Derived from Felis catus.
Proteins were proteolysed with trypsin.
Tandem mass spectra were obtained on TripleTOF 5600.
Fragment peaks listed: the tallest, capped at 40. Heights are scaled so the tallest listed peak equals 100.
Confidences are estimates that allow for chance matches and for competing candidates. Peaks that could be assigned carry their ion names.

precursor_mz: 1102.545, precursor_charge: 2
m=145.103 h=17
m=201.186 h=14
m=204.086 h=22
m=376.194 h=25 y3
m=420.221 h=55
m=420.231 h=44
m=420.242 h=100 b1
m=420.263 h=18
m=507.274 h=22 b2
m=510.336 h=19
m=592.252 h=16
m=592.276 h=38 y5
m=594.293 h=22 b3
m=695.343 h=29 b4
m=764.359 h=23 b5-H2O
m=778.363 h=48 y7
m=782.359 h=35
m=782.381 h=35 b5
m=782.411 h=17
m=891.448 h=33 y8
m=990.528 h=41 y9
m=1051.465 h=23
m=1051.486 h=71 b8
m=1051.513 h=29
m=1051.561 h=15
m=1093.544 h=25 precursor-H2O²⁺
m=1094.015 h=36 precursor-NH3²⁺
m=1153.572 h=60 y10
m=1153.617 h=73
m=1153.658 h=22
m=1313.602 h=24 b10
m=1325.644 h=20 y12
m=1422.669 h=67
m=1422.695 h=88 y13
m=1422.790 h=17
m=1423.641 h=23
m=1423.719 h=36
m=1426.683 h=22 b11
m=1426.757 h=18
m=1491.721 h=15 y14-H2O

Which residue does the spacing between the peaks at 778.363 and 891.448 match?
The spacing of 113.085 matches leucine or isoleucine (L/I), whose residue mass is 113.084.

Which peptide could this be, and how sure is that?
{"[iTRAQ8plex]-DSSTSPGDYVLSVSENSR": "99%"}

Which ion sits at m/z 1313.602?
m/z 1313.602 is labelled b10, which refers to the first 10 residues (DSSTSPGDYV), charge 1+.